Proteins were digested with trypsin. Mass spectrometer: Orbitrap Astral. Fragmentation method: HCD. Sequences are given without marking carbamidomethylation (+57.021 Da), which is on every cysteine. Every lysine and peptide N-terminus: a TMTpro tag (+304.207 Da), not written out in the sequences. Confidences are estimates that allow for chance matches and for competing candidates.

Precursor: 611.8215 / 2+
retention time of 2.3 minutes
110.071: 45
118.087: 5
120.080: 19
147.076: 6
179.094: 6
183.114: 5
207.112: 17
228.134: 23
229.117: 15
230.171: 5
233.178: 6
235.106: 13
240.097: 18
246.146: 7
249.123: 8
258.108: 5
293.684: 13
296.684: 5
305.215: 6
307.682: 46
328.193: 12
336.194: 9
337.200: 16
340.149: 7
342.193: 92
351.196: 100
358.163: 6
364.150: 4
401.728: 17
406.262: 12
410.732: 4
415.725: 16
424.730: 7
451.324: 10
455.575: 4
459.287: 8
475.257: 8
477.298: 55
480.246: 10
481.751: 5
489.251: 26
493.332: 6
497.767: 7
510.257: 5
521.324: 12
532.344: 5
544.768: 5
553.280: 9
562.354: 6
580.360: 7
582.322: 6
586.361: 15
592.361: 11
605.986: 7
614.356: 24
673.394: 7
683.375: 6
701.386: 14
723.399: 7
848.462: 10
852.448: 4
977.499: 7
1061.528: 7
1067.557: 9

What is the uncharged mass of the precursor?
1221.628 Da; that is (m/z − 1.00728) times 2.

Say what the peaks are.
110.071 (H immonium), 118.087 (y1), 120.080 (F immonium), 207.112 (int. SF-CO), 228.134 (y2-H2O), 229.117 (y2-NH3), 235.106 (int. SF), 240.097 (int. EQ-H2O), 246.146 (y2), 258.108 (int. EQ), 305.215 (cleaved tag), 342.193 (b4-H2O++), 351.196 (b4++), 358.163 (y3-NH3), 364.150 (int. SFE), 406.262 (b1), 415.725 (b5-H2O++), 424.730 (b5++), 459.287 (b2-H2O), 477.298 (b2), 480.246 (b6-H2O++), 489.251 (b6++), 544.768 (b7-NH3++), 553.280 (b7++), 586.361 (a3), 614.356 (b3), 673.394 (a4), 683.375 (b4-H2O), 701.386 (b4), 848.462 (b5), 977.499 (b6)

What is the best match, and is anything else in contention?
1) TAHSFEQV (prob. 99%)